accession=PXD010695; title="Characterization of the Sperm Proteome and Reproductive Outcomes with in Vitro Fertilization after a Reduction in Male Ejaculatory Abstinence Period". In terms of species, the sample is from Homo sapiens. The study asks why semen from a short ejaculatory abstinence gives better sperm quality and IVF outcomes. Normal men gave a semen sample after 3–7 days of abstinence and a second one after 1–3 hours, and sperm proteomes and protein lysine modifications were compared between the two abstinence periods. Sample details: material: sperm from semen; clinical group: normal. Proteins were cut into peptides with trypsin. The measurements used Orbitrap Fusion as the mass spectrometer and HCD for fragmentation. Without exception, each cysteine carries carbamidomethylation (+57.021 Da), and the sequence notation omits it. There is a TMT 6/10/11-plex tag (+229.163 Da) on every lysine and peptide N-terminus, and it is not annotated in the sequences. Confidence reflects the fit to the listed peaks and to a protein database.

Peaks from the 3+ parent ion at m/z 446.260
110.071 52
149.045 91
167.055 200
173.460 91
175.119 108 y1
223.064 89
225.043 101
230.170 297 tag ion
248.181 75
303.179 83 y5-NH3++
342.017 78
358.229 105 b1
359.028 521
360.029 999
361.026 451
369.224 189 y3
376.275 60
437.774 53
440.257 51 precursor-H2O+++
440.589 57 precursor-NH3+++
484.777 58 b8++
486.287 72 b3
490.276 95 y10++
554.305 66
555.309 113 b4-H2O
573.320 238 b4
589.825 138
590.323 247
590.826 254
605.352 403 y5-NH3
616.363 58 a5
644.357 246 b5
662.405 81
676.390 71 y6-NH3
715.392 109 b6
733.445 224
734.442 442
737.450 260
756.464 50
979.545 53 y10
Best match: QAGSAAPRPPR, probability 99%
Modified residues: only the fixed ones; Calculated monoisotopic mass: 1335.7574 Da; Intensity explained: 34%; Cleavages seen: 7 of 10; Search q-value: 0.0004; Protein match: Conserved oligomeric Golgi complex subunit 1 (COG1, Q8WTW3); Protein's organism: Homo sapiens; Precursor neutral mass: 1335.758 Da